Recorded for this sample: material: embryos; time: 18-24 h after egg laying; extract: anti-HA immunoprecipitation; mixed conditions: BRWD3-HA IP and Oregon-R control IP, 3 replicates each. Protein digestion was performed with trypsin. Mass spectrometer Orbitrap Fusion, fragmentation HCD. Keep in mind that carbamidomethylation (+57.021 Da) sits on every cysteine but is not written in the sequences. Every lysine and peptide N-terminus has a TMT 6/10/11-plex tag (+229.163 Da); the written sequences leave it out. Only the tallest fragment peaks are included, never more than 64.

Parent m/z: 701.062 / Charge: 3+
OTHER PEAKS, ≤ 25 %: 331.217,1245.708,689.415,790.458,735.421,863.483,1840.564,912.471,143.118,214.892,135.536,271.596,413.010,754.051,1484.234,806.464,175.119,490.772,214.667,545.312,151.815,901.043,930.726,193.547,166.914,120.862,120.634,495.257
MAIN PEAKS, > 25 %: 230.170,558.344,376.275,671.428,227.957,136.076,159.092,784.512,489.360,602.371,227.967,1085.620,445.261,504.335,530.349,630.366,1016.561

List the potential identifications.
AGSIIIWDPETGQQK
Confidence: very strong

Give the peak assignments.
159.092 is Imm-W, 230.170 is cleaved tag, 376.275 is y1+, 445.261 is b3+, 504.335 is y2+, 530.349 is a4+, 558.344 is b4+, 671.428 is b5+, 689.415 is y4+, 784.512 is b6+, 790.458 is y5+, 1016.561 is y7+, 1085.620 is b8+

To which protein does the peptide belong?
Protein Notchless (Nle, Q9VPR4), residues 182 to 196.

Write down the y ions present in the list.
y1, y2, y4, y5 and y7.

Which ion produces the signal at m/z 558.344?
mz=558.344; ion=b4+; description=the first 4 residues (AGSI), charge 1+